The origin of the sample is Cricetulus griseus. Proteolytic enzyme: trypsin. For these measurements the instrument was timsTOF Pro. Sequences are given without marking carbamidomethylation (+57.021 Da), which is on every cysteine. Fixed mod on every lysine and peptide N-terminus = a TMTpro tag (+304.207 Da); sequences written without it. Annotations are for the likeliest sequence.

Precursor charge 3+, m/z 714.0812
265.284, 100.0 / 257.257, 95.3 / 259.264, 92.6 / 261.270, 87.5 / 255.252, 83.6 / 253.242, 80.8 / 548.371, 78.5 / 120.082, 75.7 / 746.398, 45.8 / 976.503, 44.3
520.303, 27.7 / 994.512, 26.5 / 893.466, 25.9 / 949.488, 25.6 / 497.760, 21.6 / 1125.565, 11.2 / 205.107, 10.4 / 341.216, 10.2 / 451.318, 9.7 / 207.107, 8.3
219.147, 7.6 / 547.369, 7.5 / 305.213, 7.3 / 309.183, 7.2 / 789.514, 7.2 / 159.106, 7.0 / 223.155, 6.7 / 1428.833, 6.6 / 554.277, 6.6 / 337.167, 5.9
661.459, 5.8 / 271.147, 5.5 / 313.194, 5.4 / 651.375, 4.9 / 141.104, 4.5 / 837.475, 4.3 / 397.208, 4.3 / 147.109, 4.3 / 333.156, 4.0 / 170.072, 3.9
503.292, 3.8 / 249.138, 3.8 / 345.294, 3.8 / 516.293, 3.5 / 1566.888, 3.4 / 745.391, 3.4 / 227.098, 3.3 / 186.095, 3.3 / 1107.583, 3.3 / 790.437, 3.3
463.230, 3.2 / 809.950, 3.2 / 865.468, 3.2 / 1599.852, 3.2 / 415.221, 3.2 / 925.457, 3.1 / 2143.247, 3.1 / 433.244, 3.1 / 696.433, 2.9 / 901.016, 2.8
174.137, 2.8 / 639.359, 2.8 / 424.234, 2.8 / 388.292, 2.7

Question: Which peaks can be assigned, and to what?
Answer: 451.318 y(1) +K | 548.371 y(2) +P | 661.459 y(3) +L | 789.514 y(5) +GA | 520.303 b(2) +NT | 746.398 b(4) +PE | 893.466 b(5) +F | 994.512 b(6) +T | 976.503 b(6)-H2O | 865.468 a(5) | 120.082 imm F | 305.213 intact tag

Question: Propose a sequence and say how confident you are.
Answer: NTPEFTMLLGALPK, 0.99